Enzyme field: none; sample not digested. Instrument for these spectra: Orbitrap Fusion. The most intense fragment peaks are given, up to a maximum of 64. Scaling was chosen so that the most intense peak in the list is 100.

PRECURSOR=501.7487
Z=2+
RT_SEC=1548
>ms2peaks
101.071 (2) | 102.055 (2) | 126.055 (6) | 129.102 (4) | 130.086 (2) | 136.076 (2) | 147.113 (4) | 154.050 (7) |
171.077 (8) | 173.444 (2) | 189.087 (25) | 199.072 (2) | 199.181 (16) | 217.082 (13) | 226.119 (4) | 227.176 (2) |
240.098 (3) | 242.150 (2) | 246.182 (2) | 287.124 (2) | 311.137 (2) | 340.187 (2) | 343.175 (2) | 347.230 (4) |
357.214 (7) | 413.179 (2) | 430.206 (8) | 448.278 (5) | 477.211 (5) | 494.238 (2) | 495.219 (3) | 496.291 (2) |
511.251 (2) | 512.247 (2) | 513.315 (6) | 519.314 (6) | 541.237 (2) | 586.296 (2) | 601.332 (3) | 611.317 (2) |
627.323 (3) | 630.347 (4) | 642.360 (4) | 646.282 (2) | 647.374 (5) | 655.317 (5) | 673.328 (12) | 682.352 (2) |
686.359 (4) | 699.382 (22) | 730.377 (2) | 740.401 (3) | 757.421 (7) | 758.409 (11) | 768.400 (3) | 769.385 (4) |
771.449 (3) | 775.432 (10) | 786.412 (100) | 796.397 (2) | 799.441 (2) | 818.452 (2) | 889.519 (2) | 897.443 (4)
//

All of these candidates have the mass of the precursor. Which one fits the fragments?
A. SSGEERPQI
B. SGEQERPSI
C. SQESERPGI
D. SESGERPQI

D fits best.

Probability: 99%
Identified fragments: y7 786.412 | a2 189.087 | y6 699.382 | b2 217.082 | int(SGER) 430.206 | y3 357.214 | y4 513.315 | y8-H2O 897.443 | y7-NH3 769.385 | int(PQ) 226.119 | y5 642.360 | y7-H2O 768.400 | immonium E 102.055 | immonium Q 101.071 | b6 646.282 | y3-NH3 340.187 | b2-H2O 199.072 | int(GER) 343.175 | y4-NH3 496.291 | y6-NH3 682.352 | y2-H2O 242.150
Another precursor seems to contribute: LIQQATTVK, charge 2, m/z 501.31; its peaks: y1 147.113 | b2 227.176 | y2 246.182 | y3 347.230 | y4 448.278 | y5 519.314 | y6 647.374 | y7 775.432